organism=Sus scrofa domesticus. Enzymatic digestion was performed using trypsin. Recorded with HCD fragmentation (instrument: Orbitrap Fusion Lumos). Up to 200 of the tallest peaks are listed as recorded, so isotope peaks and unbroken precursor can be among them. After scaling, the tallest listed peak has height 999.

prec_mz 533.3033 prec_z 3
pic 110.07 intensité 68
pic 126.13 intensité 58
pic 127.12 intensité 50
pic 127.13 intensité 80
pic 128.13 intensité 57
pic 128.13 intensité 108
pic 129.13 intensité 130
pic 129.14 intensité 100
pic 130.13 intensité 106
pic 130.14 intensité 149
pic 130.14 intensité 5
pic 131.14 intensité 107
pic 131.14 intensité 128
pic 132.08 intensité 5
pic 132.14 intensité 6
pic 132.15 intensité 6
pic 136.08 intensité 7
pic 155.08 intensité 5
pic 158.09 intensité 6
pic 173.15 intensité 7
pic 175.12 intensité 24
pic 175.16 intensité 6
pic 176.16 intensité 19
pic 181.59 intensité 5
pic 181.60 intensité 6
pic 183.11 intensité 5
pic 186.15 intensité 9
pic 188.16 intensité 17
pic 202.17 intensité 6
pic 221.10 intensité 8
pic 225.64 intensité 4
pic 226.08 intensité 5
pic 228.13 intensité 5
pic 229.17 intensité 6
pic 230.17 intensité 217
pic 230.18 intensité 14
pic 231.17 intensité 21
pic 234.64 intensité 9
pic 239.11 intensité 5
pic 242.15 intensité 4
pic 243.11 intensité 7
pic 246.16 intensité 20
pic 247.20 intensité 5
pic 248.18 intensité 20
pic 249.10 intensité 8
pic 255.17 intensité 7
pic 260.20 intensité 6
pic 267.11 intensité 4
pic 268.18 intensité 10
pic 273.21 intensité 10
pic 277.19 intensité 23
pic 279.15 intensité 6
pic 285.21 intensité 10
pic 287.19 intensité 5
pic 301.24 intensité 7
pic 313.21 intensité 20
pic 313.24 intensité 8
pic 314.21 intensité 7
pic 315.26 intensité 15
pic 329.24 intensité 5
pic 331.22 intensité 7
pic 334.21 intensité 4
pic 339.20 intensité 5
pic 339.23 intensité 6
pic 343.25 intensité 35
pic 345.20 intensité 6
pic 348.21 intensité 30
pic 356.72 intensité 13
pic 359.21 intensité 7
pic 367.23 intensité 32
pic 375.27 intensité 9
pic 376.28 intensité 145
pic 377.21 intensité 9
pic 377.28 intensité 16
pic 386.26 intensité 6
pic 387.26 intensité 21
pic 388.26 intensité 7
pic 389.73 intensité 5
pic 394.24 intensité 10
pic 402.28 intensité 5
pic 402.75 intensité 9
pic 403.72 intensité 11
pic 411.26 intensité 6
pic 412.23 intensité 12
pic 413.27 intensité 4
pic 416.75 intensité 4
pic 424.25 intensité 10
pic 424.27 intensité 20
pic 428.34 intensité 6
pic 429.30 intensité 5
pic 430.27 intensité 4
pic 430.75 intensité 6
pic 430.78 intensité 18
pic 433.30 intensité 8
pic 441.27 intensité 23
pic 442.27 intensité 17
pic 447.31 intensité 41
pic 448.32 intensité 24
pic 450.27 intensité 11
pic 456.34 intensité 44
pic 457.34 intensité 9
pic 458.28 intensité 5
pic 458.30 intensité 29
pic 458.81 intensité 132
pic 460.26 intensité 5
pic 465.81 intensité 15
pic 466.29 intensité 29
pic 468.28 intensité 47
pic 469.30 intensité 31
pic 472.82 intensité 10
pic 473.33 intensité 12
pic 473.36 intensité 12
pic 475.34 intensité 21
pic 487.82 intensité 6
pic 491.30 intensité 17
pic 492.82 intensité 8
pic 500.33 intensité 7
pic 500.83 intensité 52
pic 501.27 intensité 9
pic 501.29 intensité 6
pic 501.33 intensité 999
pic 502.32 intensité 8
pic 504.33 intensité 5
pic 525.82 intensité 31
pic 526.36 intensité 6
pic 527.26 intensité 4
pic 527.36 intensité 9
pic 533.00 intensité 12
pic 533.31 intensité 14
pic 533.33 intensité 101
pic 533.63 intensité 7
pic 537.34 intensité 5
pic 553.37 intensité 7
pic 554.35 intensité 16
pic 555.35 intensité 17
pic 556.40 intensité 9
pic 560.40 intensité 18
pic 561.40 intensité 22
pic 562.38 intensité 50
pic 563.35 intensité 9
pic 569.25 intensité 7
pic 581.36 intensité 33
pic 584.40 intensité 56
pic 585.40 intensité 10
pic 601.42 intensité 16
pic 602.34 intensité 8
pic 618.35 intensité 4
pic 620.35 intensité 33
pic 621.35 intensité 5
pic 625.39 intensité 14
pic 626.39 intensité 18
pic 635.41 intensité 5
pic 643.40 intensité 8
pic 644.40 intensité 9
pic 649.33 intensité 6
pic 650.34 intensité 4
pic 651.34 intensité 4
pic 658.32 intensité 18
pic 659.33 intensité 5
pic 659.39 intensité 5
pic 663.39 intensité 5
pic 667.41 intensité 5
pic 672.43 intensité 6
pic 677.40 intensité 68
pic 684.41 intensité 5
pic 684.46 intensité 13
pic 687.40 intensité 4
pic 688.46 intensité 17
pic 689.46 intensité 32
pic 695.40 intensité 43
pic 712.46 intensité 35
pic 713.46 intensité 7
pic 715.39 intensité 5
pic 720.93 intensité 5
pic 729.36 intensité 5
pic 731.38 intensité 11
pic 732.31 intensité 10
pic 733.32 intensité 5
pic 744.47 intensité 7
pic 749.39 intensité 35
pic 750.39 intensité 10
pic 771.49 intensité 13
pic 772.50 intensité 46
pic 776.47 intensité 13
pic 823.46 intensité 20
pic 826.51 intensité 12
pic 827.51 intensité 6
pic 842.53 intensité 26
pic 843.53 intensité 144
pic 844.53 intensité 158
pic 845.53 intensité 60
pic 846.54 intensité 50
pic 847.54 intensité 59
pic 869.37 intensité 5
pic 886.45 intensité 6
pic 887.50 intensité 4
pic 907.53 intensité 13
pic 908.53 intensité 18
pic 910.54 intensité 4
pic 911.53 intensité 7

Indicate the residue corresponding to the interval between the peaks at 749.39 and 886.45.
The match is histidine (H): gap 137.06, residue mass 137.06.

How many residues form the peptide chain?
The peptide is 9 residues long.

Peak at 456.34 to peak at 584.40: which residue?
A difference of 128.06 is observed; it matches glutamine (Q), residue mass 128.06.

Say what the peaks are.
- y1, 376.28
- y2, 491.30
- y2^2, 246.16
- y3, 620.35
- y4, 749.39
- y5, 886.45
- b1, 343.25
- b2, 456.34
- b3, 584.40
- b4, 712.46
- y3-18, 602.34
- y4-18, 731.38
- b5-17^2, 416.75
- a1, 315.26
- a2, 428.34
- a3, 556.40
- a4, 684.46
- p^3, 533.31
- imm. H, 110.07
- whole tag, 230.17
- reporter, 126.13
- reporter, 127.12
- reporter, 127.13
- reporter, 128.13
- reporter, 128.13
- reporter, 129.13
- reporter, 129.14
- reporter, 130.13
- reporter, 130.14
- reporter, 130.14
- reporter, 131.14
- reporter, 131.14
- reporter 13C, 132.14
- reporter 13C, 132.15
- whole tag 13C, 231.17
- y1 13C, 377.28
- b2 13C, 457.34
- b3 13C, 585.40
- y3 13C, 621.35
- b4 13C, 713.46
- y4 13C, 750.39

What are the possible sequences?
[TMT6plex]-LLQQHEEDK[TMT6plex] (0.99)
Further peaks fit a co-eluting peptide: [TMT6plex]-HTLNQVDSVK[TMT6plex], 3+, precursor 533.65. Ions: b2 468.28, y2 475.34, y3 562.38, b3 581.36, y4 677.40, b4 695.40, y5 776.47, b5 823.46